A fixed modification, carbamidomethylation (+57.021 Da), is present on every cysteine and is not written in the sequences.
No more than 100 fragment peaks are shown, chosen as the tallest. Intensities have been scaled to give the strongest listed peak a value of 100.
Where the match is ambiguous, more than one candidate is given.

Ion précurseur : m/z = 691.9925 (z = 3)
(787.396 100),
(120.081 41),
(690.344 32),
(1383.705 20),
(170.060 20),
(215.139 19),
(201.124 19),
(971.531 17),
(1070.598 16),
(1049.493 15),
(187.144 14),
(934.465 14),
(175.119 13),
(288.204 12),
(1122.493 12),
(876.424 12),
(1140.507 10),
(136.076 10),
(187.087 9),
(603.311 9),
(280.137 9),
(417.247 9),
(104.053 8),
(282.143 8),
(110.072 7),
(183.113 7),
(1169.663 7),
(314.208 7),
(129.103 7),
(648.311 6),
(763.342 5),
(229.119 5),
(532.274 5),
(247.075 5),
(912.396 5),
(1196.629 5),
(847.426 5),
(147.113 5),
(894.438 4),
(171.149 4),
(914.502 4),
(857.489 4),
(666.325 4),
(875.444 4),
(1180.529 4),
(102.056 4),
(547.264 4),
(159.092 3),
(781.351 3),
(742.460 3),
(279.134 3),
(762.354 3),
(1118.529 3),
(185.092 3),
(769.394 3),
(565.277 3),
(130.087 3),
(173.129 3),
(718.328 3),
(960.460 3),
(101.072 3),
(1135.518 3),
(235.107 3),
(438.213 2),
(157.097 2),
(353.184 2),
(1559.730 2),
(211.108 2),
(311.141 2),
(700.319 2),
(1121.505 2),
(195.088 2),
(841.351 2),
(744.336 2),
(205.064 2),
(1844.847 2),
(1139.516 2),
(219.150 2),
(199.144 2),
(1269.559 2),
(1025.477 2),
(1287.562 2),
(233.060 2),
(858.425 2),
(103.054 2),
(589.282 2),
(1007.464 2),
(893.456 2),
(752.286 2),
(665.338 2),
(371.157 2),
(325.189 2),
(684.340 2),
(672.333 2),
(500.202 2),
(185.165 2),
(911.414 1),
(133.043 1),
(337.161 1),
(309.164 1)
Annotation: 175.119 y1 +R | 288.204 y2 +I | 417.247 y3 +E | 532.274 y4 +D | 603.311 y5 +A | 690.344 y6 +S | 787.396 y7 +P | 934.465 y8 +F | 1049.493 y9 +D | 1180.529 y10 +M | 229.119 b2 +EV | 565.277 b6 | 666.325 b7 +T | 781.351 b8 +N(deam) | 894.438 b9 +I | 1025.477 b10 +M | 1140.507 b11 +D | 1287.562 b12 +F | 672.333 y6-H2O | 337.161 y6-NH3^2 | 211.108 b2-H2O | 282.143 b3-H2O | 353.184 b4-H2O | 547.264 b6-H2O | 648.311 b7-H2O | 763.342 b8-H2O | 876.424 b9-H2O | 1007.464 b10-H2O | 1122.493 b11-H2O | 1269.559 b12-H2O | 102.056 a1 | 201.124 a2 | 157.097 internal-PS-CO | 185.092 internal-PS | 195.088 internal-GH | 247.075 internal-MD | 371.157 internal-PSAD | 500.202 internal-PSADE | 104.053 imm. M | 110.072 imm. H | 120.081 imm. F
Assignment: EVAAGHTN(deam)IMDFPSADEIR
Conf.: near certain, 98%
Modifications: deamidation on N8 | Calculated mass: 2072.9473 Da | Precursor mass error: +4.0 ppm | Bond coverage: 14 of 18 | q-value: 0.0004 | Protein's organism: Trypanosoma brucei | Order taken from the database: E1-V2, A3-H6

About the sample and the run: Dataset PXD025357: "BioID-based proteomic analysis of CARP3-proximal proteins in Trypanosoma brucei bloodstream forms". Species: Trypanosoma brucei. The sample: material: cells; time: bloodstream form. The proteins underwent trypsin digestion. Spectrometer: Q Exactive. Charge deconvolution was applied to those fragments whose charge was readable.